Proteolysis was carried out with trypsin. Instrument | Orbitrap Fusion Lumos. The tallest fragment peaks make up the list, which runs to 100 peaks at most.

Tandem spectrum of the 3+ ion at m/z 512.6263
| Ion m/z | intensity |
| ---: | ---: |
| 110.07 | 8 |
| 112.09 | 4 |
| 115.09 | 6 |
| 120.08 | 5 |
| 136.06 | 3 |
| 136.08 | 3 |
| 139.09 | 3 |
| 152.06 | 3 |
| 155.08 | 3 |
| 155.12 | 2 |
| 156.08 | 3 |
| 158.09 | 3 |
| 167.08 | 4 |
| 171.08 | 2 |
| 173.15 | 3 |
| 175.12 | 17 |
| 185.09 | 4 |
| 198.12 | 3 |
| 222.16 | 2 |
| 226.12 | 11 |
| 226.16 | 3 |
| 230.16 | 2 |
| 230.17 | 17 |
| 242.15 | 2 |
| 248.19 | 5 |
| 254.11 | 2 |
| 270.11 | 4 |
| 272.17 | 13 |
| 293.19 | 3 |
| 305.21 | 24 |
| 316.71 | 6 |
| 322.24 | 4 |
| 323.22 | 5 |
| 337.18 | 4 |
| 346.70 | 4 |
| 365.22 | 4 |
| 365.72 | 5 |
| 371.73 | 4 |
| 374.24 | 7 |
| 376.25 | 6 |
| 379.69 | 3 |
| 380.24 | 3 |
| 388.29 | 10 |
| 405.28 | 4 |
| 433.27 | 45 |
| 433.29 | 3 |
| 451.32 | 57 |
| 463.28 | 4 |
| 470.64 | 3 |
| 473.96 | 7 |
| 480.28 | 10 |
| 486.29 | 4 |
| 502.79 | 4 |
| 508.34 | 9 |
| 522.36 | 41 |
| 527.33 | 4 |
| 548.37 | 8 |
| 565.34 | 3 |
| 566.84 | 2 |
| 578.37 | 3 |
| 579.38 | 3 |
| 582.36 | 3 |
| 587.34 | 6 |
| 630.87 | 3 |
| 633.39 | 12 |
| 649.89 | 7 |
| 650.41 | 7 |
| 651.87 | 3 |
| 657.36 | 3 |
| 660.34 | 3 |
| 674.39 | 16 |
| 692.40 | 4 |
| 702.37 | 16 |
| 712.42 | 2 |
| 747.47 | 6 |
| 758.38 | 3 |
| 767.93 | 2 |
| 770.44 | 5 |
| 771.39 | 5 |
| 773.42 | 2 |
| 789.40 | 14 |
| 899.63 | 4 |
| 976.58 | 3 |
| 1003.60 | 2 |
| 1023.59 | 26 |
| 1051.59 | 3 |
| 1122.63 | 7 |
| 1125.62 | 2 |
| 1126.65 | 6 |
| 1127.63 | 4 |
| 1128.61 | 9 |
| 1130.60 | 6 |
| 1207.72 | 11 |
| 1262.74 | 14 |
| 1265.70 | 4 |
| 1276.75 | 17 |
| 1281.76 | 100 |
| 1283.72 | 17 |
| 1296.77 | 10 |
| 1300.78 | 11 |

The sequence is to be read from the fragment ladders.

The precursor ion at m/z 512.6263 carries charge 3+, so its neutral mass is 1534.857 Da.

In the y series, reading runs from the C-terminus and begins at water plus a proton (19.018):
y1 451.32: +432.30 = K(+304.21)
y2 522.36: +71.04 = A
y3 650.41: +128.05 = Q
y4 747.47: +97.06 = P
Last y ion to whole peptide (MH+): 788.39 = a gap that this step does not resolve

The b series goes from the N-terminus, and its starting value is a proton (1.007):
b1 433.27: +432.26 = Q with the terminal +304.21
b3 587.34: +154.07 = a gap, perhaps G + P
b4 702.37: +115.03 = D
b5 789.40: +87.03 = S

Combined: [+304.2071]-Q{154.07}DSPQAK[+304.2071]. These steps give only the mass of each gap.

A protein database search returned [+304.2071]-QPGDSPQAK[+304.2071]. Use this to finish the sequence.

PG weighs 154.074, for the gap of 154.07.
Its calculated mass is 1534.860 Da, and the precursor gives 1534.857.

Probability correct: 0.99
Annotation:
y1²⁺	226.16
int(PGD)	270.11
tag ion	305.21
y4-NH3²⁺	365.72
y4²⁺	374.24
a1	405.28
b1	433.27
y1	451.32
y2	522.36
b3	587.34
y3-NH3	633.39
y3	650.41
b4	702.37
y4	747.47
b5-H2O	771.39
b5	789.40